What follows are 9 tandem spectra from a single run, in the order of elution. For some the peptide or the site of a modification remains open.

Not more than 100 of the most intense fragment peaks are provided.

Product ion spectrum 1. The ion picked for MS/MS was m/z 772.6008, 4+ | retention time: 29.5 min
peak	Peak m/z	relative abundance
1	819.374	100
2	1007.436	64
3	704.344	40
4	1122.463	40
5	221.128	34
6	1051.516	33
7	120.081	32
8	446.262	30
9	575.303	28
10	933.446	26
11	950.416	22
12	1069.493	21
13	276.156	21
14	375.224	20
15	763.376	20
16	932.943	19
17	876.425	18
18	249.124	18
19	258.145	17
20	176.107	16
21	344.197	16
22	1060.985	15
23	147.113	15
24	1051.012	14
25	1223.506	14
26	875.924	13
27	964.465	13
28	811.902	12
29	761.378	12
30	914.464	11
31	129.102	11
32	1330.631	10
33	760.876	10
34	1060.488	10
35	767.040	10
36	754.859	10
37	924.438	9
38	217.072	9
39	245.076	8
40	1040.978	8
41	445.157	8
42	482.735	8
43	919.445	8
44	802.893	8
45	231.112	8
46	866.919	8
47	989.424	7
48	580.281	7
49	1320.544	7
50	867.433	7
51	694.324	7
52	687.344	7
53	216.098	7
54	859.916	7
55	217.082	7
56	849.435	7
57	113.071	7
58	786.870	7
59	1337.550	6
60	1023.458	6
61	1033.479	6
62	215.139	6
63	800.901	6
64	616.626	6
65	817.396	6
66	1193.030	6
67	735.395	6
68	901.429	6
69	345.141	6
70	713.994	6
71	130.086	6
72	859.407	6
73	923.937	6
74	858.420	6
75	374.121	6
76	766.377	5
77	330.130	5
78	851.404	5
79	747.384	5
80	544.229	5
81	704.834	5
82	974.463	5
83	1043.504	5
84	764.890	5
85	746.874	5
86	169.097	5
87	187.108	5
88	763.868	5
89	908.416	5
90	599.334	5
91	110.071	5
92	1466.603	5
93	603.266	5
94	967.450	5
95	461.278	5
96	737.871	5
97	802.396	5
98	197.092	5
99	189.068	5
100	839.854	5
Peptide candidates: {"FTIVHHNN(deam)GKEEITENTDGMDEEAVEK": "95%"}
Molecular formula: C129H199N35O51S; Theoretical neutral mass: 3086.3775 Da; Precursor mass error: -1.1 ppm; Explained intensity: 71%
Peak identities: imm(H) 110.07; imm(F) 120.08; y1-H2O 129.10; y1-NH3 130.09; y1 147.11; internal-GM 189.07; internal-TI 215.14; internal-NT 216.10; internal-TD 217.08; a2 221.13; b2-H2O 231.11; internal-DE 245.08; b2 249.12; y2-H2O 258.15; y2 276.16; internal-EEA 330.13; b3-H2O 344.20; internal-TEN 345.14; internal-DEE 374.12; y3 375.22; internal-DEEA 445.16; y4 446.26; b4 461.28; b8++ 482.74; y5 575.30; b18+++ 694.32; y6 704.34; b6 735.40; b13++ 760.88; b13++ isotope 761.38; b14-H2O++ 802.40; b14-NH3++ 802.89; y7 819.37; b7 849.44; b15-H2O++ 866.92; b15++ 875.92; b15++ isotope 876.43; b16-H2O++ 923.94; b16-NH3++ 924.44; b16++ 932.94; b16++ isotope 933.45; y8 950.42; b8 964.47; b17-H2O++ 974.46; y9-H2O 989.42; y9 1007.44; b18++ 1040.98; b19-H2O++ 1060.49; b19-NH3++ 1060.99; b19++ 1069.49; y10 1122.46; y11 1223.51; y12 1337.55; y13 1466.60

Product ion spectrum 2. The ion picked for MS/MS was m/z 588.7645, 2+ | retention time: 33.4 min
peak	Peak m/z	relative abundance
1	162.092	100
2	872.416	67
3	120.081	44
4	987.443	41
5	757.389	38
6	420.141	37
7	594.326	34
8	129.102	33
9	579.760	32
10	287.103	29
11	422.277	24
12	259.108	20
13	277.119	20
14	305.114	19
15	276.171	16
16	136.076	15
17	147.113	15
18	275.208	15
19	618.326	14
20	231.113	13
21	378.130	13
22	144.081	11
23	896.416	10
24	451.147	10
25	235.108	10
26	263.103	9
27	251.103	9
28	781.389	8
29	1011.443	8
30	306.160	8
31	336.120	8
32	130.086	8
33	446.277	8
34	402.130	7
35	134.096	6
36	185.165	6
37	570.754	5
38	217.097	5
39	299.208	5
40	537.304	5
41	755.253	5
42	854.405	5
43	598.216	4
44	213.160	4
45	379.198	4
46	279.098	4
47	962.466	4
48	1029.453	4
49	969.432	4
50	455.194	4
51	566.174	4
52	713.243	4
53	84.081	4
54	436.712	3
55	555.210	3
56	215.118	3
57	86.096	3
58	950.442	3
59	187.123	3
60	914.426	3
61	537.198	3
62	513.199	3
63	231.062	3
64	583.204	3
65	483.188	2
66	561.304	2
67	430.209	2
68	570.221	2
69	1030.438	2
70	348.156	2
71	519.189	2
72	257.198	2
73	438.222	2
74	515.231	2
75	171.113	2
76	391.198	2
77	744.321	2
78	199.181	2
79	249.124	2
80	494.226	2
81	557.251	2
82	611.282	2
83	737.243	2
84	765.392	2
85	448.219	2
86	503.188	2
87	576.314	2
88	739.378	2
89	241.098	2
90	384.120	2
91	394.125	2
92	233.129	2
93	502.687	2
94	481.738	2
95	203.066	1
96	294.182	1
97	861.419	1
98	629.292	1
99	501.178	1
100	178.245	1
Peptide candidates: {"(ac)-FDDYGDFKK": "70%"}
Peak identities: imm(K-NH3) 84.08; imm(F) 120.08; y1-H2O 129.10; y1-NH3 130.09; imm(Y) 136.08; y1 147.11; a1 162.09; internal-DD-CO 203.07; internal-DD 231.06; internal-DF-CO 235.11; internal-DY-CO 251.10; y2-H2O 257.20; internal-DF 263.10; y2 275.21; internal-FK 276.17; a2 277.12; internal-DY 279.10; b2-H2O 287.10; b2 305.11; internal-DYG 336.12; y6++ 379.20; internal-DFK 391.20; internal-DDY 394.13; b3-H2O 402.13; b3 420.14; y3 422.28; y7++ 436.71; internal-GDFK 448.22; internal-DDYG 451.15; internal-YGDF 483.19; y8++ 494.23; y4 537.30; a4 555.21; y5-H2O 576.31; parent-H2O++ 579.76; b4 583.20; y5 594.33; b6-H2O 737.24; y6-H2O 739.38; b6 755.25; y6 757.39; y7-H2O 854.41; y7 872.42; y8-H2O 969.43; y8 987.44

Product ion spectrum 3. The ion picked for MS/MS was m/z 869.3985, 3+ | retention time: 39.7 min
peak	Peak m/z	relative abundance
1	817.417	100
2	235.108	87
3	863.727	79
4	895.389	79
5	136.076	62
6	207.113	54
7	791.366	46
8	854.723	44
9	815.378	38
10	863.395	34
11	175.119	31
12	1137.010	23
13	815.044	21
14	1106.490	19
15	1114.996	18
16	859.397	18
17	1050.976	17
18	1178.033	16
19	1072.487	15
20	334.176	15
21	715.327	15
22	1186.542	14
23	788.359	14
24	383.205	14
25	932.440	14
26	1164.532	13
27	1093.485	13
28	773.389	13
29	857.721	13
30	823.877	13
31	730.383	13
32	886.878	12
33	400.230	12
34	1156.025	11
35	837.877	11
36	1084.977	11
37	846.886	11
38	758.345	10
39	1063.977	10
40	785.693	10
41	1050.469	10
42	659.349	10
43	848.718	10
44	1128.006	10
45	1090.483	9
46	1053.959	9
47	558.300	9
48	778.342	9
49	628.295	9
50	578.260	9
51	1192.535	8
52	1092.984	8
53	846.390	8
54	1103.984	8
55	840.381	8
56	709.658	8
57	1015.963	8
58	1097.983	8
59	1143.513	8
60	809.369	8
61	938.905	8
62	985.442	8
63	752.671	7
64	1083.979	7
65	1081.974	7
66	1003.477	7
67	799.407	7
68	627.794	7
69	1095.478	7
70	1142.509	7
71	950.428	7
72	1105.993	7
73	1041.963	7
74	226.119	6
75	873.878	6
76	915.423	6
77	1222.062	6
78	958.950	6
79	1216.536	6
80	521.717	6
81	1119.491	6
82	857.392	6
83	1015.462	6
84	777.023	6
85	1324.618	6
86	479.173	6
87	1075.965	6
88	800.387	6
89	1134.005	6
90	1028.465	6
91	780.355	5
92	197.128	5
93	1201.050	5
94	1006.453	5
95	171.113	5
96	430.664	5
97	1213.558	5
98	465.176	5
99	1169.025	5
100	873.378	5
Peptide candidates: no reliable match

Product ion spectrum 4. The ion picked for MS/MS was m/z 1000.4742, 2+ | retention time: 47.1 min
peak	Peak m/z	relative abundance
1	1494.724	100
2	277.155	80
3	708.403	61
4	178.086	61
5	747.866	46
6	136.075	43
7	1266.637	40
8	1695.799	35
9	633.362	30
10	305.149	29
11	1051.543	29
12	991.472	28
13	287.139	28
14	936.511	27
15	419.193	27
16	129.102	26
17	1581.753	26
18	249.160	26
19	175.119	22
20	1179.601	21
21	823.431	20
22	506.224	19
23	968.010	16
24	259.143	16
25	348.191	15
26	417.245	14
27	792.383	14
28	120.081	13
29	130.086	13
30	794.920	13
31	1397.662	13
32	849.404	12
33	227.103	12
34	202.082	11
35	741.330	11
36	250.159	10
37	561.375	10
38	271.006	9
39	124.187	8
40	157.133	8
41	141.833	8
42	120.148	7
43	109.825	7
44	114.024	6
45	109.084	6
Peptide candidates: {"(ac)-YVNSPMSQDIDKYIER": "80%"}
Peak identities: imm(Y) 136.08; y1 175.12; a1 178.09; internal-NS 202.08; a2 277.16; b2-H2O 287.14; b2 305.15; y3 417.25; b3 419.19; b4 506.22; y5 708.40; y12++ 747.87; y6 823.43; y7 936.51; parent-H2O++ 991.47; y8 1051.54; y9 1179.60; y10 1266.64; y11 1397.66; y12 1494.72; y13 1581.75; y14 1695.80

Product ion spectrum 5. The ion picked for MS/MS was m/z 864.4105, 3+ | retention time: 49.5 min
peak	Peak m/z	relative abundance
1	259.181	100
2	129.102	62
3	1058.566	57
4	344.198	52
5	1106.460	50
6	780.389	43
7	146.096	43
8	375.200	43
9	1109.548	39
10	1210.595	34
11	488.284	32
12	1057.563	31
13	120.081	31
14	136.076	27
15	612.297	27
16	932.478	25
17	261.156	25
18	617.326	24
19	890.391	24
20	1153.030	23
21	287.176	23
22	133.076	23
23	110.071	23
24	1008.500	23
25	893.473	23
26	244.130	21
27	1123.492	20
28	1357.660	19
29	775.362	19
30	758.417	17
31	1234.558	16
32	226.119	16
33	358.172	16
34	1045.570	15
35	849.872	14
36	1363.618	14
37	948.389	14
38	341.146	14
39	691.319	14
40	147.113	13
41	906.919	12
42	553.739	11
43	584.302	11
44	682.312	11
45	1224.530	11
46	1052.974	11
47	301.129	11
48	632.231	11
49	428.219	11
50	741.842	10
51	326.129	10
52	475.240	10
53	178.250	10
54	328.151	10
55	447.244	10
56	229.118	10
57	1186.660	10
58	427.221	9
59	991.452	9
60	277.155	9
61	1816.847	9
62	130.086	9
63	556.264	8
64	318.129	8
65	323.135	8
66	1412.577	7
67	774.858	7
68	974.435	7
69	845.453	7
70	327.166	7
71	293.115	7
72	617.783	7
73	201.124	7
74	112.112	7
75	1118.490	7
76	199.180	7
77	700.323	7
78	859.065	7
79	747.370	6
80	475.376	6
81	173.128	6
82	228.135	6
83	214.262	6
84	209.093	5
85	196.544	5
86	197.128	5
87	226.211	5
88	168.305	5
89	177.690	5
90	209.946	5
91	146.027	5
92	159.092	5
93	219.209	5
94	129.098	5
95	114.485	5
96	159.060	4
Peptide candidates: {"(+26)-IFGMHYDTDKFTTDLYEINNK": "85%"}
Theoretical neutral mass: 2590.2050 Da; Precursor mass error: +1.8 ppm; Explained intensity: 66%
Peak identities: imm(H) 110.07; a1 112.11; imm(F) 120.08; y1-H2O 129.10; y1-NH3 130.09; imm(Y) 136.08; y1 147.11; internal-DL-CO 201.12; internal-IN 228.14; internal-DL 229.12; y2-NH3 244.13; a2 259.18; y2 261.16; internal-LY 277.16; b2 287.18; internal-YE 293.12; internal-HY 301.13; internal-TTD 318.13; internal-GMH 326.13; b3 344.20; y3-NH3 358.17; y3 375.20; y7++ 447.24; b4 475.24; y4 488.28; b9++ 553.74; a5 584.30; b5 612.30; y5 617.33; b10++ 617.78; b11-H2O++ 682.31; b11++ 691.32; b12++ 741.84; a6 747.37; b6 775.36; y6 780.39; b14++ 849.87; b7 890.39; y7 893.47; y8 1008.50; b9 1106.46; y9 1109.55; y19++ 1153.03; y10 1210.60; b10 1234.56; y11 1357.66; b11-H2O 1363.62; y15 1816.85

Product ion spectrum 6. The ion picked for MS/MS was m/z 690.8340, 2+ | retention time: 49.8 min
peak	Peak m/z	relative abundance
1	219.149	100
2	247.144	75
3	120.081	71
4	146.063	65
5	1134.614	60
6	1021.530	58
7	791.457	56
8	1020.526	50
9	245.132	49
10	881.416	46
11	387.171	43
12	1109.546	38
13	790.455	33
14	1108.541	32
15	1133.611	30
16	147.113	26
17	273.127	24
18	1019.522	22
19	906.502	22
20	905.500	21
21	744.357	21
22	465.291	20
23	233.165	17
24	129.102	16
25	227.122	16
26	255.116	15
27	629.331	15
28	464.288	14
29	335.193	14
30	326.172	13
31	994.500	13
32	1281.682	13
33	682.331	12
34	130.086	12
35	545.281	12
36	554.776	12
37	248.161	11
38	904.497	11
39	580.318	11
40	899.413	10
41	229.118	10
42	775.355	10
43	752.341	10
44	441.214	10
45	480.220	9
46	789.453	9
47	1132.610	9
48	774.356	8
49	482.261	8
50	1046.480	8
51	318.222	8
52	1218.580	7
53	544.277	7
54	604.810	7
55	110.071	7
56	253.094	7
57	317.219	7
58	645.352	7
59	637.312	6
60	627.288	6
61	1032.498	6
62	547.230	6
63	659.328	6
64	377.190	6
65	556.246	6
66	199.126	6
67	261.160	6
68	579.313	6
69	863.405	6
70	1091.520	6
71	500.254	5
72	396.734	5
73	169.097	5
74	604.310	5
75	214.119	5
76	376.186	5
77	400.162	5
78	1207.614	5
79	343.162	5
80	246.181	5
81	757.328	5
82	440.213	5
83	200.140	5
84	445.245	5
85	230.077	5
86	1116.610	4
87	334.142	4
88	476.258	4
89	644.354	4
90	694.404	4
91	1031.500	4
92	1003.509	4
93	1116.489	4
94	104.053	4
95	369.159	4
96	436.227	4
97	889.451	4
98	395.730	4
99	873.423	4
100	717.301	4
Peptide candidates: {"(+26)-M(ox)VNLHDFFSTK": "90%"}
Theoretical neutral mass: 1379.6544 Da; Precursor mass error: -0.7 ppm; Explained intensity: 42%
Peak identities: imm(M) 104.05; imm(H) 110.07; imm(F) 120.08; y1-H2O 129.10; y1-NH3 130.09; a1 146.06; y1 147.11; a2 245.13; y2 248.16; b2-H2O 255.12; b2 273.13; y3 335.19; b3-H2O 369.16; b3 387.17; internal-HDF 400.16; y7++ 441.21; internal-NLHD 480.22; y4 482.26; b4 500.25; internal-HDFF 547.23; y9++ 554.78; y10++ 604.31; y10++ isotope 604.81; y5 629.33; b5 637.31; y6 744.36; b6 752.34; y7-H2O 863.41; y7 881.42; b7 899.41; y8 994.50; b8 1046.48; y9-NH3 1091.52; y9 1108.54; y9 isotope 1109.55; b9-NH3 1116.49; y10 1207.61

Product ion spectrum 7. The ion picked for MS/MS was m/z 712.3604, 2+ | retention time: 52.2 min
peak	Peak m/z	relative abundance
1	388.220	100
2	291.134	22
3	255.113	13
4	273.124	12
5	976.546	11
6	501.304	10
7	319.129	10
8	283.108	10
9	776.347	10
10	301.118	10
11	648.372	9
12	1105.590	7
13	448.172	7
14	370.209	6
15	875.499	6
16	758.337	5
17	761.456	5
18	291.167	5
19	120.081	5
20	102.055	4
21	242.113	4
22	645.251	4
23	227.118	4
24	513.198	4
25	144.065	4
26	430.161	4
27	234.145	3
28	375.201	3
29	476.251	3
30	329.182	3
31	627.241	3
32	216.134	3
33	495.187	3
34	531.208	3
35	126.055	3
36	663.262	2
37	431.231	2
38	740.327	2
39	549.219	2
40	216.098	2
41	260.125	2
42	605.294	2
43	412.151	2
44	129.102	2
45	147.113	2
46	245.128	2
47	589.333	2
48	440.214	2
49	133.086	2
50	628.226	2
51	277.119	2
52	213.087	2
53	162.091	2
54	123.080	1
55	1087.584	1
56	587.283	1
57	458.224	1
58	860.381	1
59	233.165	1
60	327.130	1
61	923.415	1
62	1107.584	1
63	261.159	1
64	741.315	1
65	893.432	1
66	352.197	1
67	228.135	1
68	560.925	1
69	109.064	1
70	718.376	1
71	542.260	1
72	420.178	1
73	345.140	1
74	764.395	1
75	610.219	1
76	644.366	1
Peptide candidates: {"(ac)-EFETNLFIPGSK": "80%"}
Peak identities: imm(E) 102.06; imm(F) 120.08; y1-H2O 129.10; a1 144.07; y1 147.11; internal-TN 216.10; y2-H2O 216.13; internal-NL 228.14; internal-LF-CO 233.17; y2 234.15; internal-PGS 242.11; internal-LF 261.16; internal-FE 277.12; a2 291.13; y3 291.17; b2-H2O 301.12; b2 319.13; internal-ETN-H2O 327.13; internal-TNL 329.18; internal-ETN 345.14; y4-H2O 370.21; internal-NLF 375.20; y4 388.22; a3 420.18; b3-H2O 430.16; b3 448.17; internal-ETNL 458.22; internal-TNLF 476.25; y5 501.30; b4-H2O 531.21; b4 549.22; b5-H2O 645.25; y6 648.37; b5 663.26; b6-H2O 758.34; y7 761.46; b6 776.35; y8 875.50; b7 923.42; y9 976.55; y10-H2O 1087.58; y10 1105.59

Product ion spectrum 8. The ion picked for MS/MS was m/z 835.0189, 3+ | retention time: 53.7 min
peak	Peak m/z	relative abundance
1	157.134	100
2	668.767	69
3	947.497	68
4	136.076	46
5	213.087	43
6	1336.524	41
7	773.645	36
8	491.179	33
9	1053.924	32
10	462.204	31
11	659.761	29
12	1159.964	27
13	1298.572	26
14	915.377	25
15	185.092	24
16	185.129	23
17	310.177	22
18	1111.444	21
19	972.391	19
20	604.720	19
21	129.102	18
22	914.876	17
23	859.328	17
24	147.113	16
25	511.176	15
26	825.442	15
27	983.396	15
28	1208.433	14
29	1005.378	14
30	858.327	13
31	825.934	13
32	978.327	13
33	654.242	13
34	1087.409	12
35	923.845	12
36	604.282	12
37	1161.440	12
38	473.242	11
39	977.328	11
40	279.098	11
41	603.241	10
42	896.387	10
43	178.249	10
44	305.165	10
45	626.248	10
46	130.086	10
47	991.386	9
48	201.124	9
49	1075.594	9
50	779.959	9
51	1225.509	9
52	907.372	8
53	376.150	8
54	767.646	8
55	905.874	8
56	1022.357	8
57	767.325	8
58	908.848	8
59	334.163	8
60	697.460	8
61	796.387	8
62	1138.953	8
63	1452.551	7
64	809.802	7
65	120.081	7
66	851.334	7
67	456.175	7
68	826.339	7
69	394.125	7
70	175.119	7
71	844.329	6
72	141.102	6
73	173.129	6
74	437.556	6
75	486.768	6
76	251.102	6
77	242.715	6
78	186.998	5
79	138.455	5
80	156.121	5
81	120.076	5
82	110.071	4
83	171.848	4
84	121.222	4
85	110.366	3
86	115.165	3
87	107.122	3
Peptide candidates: {"AIPDYDYITDPAAYYEMYYK with a potassium ion in place of a proton (+37.956 Da) (unlocalised)": "90%"}
Peak identities: y1-H2O 129.10; y1-NH3 130.09; imm(Y) 136.08; y1 147.11; a2 157.13; b2 185.13; y2 310.18; internal-PDY 376.15; internal-DYD 394.13; internal-YYE 456.18; y3 473.24; internal-PDYD 491.18; y4 604.28; internal-PDYDY 654.24; internal-PDYDYI 767.33; y18+++ 773.65; y6 896.39; y14-H2O++ 905.87; y14++ 914.88; y14++ isotope 915.38; y15++ 972.39; y16++ 1053.92; y17++ 1111.44; y18++ 1159.96; y10 1298.57

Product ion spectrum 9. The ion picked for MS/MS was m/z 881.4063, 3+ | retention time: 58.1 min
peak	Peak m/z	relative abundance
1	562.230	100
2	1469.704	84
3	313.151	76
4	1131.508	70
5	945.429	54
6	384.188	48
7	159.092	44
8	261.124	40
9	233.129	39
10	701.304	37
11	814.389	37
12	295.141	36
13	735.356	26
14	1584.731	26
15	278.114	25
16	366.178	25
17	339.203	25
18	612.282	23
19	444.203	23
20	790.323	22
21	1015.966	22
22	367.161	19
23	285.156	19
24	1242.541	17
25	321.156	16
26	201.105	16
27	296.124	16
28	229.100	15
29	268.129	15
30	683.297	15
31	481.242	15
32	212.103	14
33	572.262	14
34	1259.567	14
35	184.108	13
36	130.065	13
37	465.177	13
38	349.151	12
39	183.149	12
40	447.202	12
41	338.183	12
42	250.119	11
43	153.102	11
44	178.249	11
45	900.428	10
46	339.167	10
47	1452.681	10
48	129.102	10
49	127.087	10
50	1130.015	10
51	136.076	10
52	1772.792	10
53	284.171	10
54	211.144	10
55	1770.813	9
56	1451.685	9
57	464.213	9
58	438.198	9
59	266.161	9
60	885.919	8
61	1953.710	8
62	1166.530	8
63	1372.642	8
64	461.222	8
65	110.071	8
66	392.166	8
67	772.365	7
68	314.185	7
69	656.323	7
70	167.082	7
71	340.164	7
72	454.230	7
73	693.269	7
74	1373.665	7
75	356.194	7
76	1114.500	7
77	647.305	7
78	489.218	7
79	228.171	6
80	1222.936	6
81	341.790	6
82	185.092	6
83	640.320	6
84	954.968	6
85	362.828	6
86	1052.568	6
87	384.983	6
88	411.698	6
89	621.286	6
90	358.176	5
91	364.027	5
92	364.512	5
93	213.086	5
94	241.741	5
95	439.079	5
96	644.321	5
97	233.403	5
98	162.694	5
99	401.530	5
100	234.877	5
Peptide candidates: {"(+26)-QGTAPMPYWDPLQWMIEQC(cam)HK": "90%"}
Theoretical neutral mass: 2641.1916 Da; Precursor mass error: +2.1 ppm; Explained intensity: 78%
Peak identities: imm(H) 110.07; a1 127.09; y1-H2O 129.10; imm(Y) 136.08; imm(W) 159.09; internal-PL-CO 183.15; a2 184.11; internal-DP-CO 185.09; internal-PM-CO 201.11; internal-PL 211.14; b2 212.10; internal-DP 213.09; internal-PM 229.10; internal-PY-CO 233.13; internal-PY 261.12; y2-H2O 266.16; y2 284.17; a3 285.16; b3-H2O 295.14; b3-NH3 296.12; b3 313.15; internal-PLQ 339.20; a4 356.19; b4-H2O 366.18; b4-NH3 367.16; b4 384.19; internal-MPY 392.17; y3 444.20; internal-PYW 447.20; internal-DPLQ 454.23; b5-NH3 464.21; internal-YWD 465.18; b5 481.24; internal-PMPY 489.22; internal-PYWD 562.23; y4 572.26; b6 612.28; y9-H2O++ 621.29; internal-PLQWM 656.32; y5-H2O 683.30; y5 701.30; y11++ 735.36; internal-PYWDPL 772.37; internal-PMPYWD 790.32; y6 814.39; y7 945.43; y15++ 1015.97; y17++ 1130.02; y8 1131.51; y9-NH3 1242.54; y9 1259.57; y10 1372.64; y11-H2O 1451.69; y11-NH3 1452.68; y11 1469.70; y12 1584.73; y13 1770.81

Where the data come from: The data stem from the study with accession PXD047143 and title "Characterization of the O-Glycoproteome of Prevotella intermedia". The sample comes from Prevotella intermedia ATCC 25611 = DSM 20706. Prevotella intermedia was fractionated into membrane, soluble, detergent-extracted inner membrane and outer membrane vesicle samples to characterise its O-glycoproteome. Some membrane and vesicle samples were partially deglycosylated with trifluoromethanesulfonic acid. Proteins were separated by SDS-PAGE into 12 gel segments, digested and analysed by LC-MS/MS. The sample: strain: ATCC 25611. The digesting enzyme was trypsin. MS instrument: Orbitrap Fusion Lumos.